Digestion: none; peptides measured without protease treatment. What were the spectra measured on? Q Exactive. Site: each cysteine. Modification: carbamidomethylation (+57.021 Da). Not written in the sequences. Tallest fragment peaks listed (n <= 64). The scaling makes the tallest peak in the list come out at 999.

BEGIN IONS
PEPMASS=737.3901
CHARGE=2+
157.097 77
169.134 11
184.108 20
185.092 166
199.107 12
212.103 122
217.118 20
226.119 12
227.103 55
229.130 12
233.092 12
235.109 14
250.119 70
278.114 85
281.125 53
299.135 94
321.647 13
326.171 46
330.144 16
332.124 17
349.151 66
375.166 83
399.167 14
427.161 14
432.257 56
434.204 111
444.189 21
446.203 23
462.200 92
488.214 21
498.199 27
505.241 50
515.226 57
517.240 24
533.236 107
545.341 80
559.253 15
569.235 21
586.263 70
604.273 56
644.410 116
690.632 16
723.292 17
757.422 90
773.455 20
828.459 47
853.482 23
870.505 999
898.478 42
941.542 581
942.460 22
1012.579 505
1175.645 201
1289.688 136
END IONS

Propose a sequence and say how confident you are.
SPNYAAPEVISGRL, 99%

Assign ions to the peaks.
157.097 [a2]; 184.108 [internal PN-28]; 185.092 [b2]; 199.107 [internal PE-28]; 212.103 [internal PN]; 227.103 [internal PE]; 235.109 [internal YA]; 250.119 [internal NY-28]; 278.114 [internal NY]; 281.125 [b3-18]; 299.135 [b3]; 326.171 [internal PEV]; 349.151 [internal NYA]; 375.166 [internal PNY]; 432.257 [y4]; 434.204 [a4]; 444.189 [b4-18]; 446.203 [internal PNYA]; 462.200 [b4]; 505.241 [a5]; 515.226 [b5-18]; 517.240 [internal PNYAA]; 533.236 [b5]; 545.341 [y5]; 586.263 [b6-18]; 604.273 [b6]; 644.410 [y6]; 773.455 [y7]; 853.482 [y8-17]; 870.505 [y8]; 941.542 [y9]; 1012.579 [y10]; 1175.645 [y11]; 1289.688 [y12]